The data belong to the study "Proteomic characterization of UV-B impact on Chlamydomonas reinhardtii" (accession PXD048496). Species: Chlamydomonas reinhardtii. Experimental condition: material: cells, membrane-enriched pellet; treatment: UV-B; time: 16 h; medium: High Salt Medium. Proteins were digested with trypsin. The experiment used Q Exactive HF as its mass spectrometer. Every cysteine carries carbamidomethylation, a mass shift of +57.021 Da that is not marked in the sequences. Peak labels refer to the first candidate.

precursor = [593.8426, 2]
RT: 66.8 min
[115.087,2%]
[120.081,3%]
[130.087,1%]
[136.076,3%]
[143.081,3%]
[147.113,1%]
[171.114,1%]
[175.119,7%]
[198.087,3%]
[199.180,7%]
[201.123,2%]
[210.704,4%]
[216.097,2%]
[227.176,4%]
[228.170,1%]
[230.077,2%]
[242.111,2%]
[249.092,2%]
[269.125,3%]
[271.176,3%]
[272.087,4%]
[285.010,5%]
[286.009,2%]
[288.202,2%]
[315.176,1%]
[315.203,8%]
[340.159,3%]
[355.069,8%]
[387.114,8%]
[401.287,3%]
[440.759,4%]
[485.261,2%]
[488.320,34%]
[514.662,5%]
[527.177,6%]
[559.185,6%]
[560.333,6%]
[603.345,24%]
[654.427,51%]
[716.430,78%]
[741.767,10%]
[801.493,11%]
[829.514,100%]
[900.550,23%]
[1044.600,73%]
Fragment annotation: {"175.119": "y1 +R", "288.202": "y2 +I", "401.287": "y3 +L", "488.320": "y4 +S", "603.345": "y5 +D", "716.430": "y6 +L", "829.514": "y7 +L", "900.550": "y8 +A", "1044.600": "y10 +GS", "143.081": "b2 +AA", "271.176": "y2-17", "269.125": "b4-18", "340.159": "b5-18", "115.087": "a2", "198.087": "internal AGS-18", "199.180": "internal LL-28", "201.123": "internal SL", "216.097": "internal AGS", "227.176": "internal LL"}
Candidate: AAGSALLDSLIR (confidence 99%)
Mods: none; Monoisotopic mass: 1185.6717 Da; Matched intensity: 70%; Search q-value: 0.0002; Source protein: Uncharacterized protein (CHLRE_13g602450v5, A0A2K3D196); Location: 169-180; Observed mass: 1185.671 Da